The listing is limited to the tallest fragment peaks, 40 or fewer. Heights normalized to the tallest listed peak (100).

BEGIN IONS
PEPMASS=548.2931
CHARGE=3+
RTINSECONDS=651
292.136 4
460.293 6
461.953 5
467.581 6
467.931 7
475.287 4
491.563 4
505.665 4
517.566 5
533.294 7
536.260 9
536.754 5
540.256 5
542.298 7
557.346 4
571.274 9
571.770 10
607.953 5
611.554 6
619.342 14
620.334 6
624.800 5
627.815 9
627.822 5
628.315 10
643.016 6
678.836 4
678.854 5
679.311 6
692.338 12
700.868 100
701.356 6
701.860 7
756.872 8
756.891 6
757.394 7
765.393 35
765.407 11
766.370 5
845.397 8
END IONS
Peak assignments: 467.581 (y12+++); 533.294 (y9++); 619.342 (y11++); 692.338 (b12++); 700.868 (y12++); 756.872 (y13-NH3++); 765.393 (y13++)
Plausible peptides:
1. LEYTATDRHPQALK 90%
Modifications: none; Calculated monoisotopic mass: 1641.8475 Da; Bonds covered: 5 of 13; Protein match: Fatty acid synthase (Fasn, P19096)

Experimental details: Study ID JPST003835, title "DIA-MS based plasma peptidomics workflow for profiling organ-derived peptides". The sample material stems from Mus musculus. Experimental condition: material: liver; extract: endogenous peptide extract. No digest: the peptides were measured without adding a protease. Run on timsTOF HT.